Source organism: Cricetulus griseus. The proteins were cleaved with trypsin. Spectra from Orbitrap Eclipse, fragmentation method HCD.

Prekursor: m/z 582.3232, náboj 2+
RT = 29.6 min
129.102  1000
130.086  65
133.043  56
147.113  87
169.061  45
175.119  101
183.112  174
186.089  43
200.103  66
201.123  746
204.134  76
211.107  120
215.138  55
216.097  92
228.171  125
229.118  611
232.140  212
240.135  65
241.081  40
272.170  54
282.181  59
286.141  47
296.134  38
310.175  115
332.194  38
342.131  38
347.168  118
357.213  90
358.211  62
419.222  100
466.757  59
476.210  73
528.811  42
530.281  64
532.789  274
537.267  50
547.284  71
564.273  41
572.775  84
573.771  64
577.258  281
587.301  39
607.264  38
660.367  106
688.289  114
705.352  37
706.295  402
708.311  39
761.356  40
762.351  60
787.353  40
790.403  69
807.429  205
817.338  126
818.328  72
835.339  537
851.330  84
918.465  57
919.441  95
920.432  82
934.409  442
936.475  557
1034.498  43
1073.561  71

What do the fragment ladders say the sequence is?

A neutral mass of 1162.632 Da follows from the precursor at m/z 582.3232 with charge 2+.

y series, C-terminal residue first, counted from water plus a proton (19.018):
y1 147.113: +128.095 = K
y2 204.134: +57.021 = G
y3 332.194: +128.060 = Q
y4 419.222: +87.028 = S
y5 547.284: +128.062 = Q
y6 660.367: +113.083 = L/I
y7 807.429: +147.062 = F
y8 936.475: +129.046 = E
Intact peptide (MH+) less the final y ion: 227.16 = tentatively K + V, order unknown

Reading the b ions from the N-terminus, with a proton (1.007) as the start:
b2 228.171: +227.164 = tentatively K + V, order unknown
b3 357.213: +129.042 = E

From these steps alone: <gap 227.164>EFLQSQGK. Leu and Ile weigh the same, so both are written L.

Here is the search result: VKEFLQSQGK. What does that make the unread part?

Gap 227.164 -> VK (227.163)
Total: 1162.635 Da calculated, 1162.632 Da from the precursor.

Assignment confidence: very strong
Fragment annotation:
129.102  y1-H2O
130.086  y1-NH3
147.113  y1
204.134  y2
228.171  b2
332.194  y3
357.213  b3
419.222  y4
532.789  y9^2+
547.284  y5
660.367  y6
790.403  y7-NH3
807.429  y7
918.465  y8-H2O
936.475  y8